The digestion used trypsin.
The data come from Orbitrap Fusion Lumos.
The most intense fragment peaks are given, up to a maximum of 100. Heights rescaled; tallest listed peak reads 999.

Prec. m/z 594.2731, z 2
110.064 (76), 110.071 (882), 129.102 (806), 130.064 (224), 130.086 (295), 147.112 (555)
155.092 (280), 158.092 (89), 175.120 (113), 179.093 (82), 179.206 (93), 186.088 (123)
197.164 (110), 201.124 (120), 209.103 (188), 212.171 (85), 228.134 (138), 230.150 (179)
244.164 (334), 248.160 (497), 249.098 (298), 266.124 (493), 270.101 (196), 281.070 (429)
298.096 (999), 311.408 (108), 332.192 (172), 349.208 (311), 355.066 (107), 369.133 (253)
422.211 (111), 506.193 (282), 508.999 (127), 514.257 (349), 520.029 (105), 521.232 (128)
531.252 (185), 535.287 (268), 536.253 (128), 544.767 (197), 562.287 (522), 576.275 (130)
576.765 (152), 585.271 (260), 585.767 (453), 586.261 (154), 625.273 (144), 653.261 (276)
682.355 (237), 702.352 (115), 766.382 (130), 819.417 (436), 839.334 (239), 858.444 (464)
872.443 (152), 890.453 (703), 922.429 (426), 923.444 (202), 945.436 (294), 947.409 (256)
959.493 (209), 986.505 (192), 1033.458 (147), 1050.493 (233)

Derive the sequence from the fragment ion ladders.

Precursor m/z 594.2731, charge 2+, neutral mass 1186.532 Da.

y ladder (C-terminus first), start = water + proton (19.018):
y1 147.112: +128.094 = K
y2 248.160: +101.048 = T
y3 349.208: +101.048 = T
y4 535.287: +186.079 = W
y5 682.355: +147.068 = F
y6 819.417: +137.062 = H
y7 890.453: +71.036 = A
From the end of the y ladder to the whole peptide (MH+): 297.09 = perhaps C(+57.02) + H (order unknown)

The b ions, taken from the N-terminus, build up from a proton (1.007):
b2 298.096: +297.089 = perhaps C(+57.02) + H (order unknown)
b3 369.133: +71.037 = A
b4 506.193: +137.060 = H
b5 653.261: +147.068 = F
b6 839.334: +186.073 = W
Delta mass, final b ion to full peptide (MH+ minus water): 330.19 = unidentified residues

Together the steps give {297.089}AHFWTTK, with each open stretch written as its mass.

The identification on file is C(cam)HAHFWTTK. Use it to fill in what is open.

297.089: C(cam)H, 297.090 by calculation
Total: 1186.534 Da calculated, 1186.532 Da from the precursor.

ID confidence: high
Ion assignments:
110.071,imm. H
129.102,y1-18
130.086,y1-17
147.112,y1
209.103,int(HA)
230.150,y2-18
248.160,y2
270.101,a2
298.096,b2
349.208,y3
369.133,b3
506.193,b4
514.257,y8^2+
535.287,y4
536.253,int(FWTT)
585.271,prec-18^2+
653.261,b5
682.355,y5
819.417,y6
839.334,b6
872.443,y7-18
890.453,y7